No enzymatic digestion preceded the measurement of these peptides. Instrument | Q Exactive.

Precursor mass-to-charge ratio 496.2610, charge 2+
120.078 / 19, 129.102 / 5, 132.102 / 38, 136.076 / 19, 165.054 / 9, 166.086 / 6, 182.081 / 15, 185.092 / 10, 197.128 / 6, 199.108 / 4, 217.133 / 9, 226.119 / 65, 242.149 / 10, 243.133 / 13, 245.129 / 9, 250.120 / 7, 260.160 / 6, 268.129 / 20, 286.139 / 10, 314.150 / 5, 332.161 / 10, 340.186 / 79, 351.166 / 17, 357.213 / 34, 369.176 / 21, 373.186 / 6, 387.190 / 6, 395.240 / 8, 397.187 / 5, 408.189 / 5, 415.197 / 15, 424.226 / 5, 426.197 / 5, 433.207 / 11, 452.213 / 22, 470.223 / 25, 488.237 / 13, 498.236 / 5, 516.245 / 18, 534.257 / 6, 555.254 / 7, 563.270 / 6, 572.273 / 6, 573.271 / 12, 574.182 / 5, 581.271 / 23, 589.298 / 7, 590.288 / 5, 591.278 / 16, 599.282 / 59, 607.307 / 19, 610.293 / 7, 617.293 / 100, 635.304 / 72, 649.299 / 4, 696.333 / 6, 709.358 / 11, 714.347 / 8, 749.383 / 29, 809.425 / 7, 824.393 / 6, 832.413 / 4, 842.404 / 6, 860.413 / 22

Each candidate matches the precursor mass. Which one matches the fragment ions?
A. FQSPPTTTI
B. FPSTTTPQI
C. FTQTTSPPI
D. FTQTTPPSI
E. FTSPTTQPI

The answer is B, FPSTTTPQI.

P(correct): 0.90
Competing matches: PFSTTTPQI 0.10
Labelled peaks (first sequence): y1 (132.102); int(PS) (185.092); int(TP) (199.108); a2 (217.133); int(PQ) (226.119); y2-H2O (242.149); y2-NH3 (243.133); b2 (245.129); y2 (260.160); int(PST-H2O) (268.129); int(PST) (286.139); b3-H2O (314.150); b3 (332.161); y3-NH3 (340.186); y3 (357.213); int(PSTT) (387.190); b4-H2O (415.197); b4 (433.207); int(PSTTT) (488.237); b5-H2O (516.245); b5 (534.257); a6 (607.307); b6-H2O (617.293); b6 (635.304); b7-H2O (714.347); b8-H2O (842.404); b8 (860.413)